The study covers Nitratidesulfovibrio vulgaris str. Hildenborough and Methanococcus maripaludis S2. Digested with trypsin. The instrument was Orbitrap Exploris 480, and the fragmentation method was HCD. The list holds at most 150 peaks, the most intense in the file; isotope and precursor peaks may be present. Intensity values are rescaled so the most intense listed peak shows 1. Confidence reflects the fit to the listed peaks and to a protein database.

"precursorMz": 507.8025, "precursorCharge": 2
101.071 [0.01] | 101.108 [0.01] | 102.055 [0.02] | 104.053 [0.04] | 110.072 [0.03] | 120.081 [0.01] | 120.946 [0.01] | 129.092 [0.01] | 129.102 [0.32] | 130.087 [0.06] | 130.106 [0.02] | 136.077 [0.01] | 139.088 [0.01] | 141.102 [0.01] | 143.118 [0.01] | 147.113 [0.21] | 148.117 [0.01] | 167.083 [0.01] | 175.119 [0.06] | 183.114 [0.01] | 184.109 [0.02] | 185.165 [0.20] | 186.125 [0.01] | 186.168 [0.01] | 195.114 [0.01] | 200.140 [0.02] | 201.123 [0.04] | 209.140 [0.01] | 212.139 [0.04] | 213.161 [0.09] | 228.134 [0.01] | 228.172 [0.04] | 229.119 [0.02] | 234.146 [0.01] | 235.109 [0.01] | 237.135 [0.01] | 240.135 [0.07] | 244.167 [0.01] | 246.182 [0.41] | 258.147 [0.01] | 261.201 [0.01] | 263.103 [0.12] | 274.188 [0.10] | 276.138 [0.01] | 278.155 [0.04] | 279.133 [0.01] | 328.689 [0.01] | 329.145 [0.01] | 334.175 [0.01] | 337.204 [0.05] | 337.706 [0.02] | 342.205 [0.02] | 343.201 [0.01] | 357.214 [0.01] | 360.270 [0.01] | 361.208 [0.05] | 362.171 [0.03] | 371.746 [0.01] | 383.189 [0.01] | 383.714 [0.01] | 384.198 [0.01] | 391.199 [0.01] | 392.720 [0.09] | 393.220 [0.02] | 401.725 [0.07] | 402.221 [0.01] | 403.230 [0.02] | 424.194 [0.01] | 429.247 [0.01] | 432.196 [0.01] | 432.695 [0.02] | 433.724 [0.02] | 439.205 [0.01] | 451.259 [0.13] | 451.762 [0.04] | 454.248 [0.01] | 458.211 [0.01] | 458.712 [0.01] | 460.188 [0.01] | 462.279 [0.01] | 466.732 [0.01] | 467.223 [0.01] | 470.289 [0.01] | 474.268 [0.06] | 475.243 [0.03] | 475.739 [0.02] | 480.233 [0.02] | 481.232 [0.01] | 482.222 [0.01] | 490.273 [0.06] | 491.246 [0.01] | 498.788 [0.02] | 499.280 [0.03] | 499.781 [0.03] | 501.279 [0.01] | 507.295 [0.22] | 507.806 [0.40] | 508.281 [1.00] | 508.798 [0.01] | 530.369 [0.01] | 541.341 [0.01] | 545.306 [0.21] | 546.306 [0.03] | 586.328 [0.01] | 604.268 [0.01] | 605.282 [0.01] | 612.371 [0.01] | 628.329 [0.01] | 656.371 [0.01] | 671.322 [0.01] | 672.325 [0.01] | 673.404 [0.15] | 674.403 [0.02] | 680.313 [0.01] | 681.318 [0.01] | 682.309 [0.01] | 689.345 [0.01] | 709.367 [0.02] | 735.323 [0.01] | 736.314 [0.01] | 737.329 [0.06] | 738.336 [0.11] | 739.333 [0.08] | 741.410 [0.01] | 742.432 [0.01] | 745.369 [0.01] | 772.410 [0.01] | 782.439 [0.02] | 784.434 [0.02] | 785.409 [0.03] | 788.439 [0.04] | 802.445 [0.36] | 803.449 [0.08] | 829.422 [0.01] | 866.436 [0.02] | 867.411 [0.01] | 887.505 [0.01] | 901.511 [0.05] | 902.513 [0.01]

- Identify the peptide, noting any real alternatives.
  IVEKAAEVR
Certainty: 0.99

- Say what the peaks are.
  101.108 → Imm-K
102.055 → Imm-E
175.119 → y1
185.165 → a2
186.168 → a2 iso1
200.140 → internal-KA
201.123 → internal-VE-CO
213.161 → b2
229.119 → internal-VE
240.135 → internal-EK-H2O
258.147 → internal-EK
274.188 → y2
328.689 → y6-NH3^2
337.204 → y6^2
337.706 → y6^2 iso1
342.205 → b3
357.214 → internal-VEK
392.720 → y7-H2O^2
393.220 → y7-H2O^2 iso1
401.725 → y7^2
403.230 → y3
451.259 → y8^2
451.762 → y8^2 iso1
474.268 → y4
507.806 → parent^2
541.341 → b5
545.306 → y5
546.306 → y5 iso1
612.371 → b6
656.371 → y6-NH3
673.404 → y6
674.403 → y6 iso1
741.410 → b7
784.434 → y7-H2O
785.409 → y7-NH3
802.445 → y7
803.449 → y7 iso1
901.511 → y8
902.513 → y8 iso1

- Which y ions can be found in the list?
  y1, y2, y3, y4, y5, y6, y7 and y8.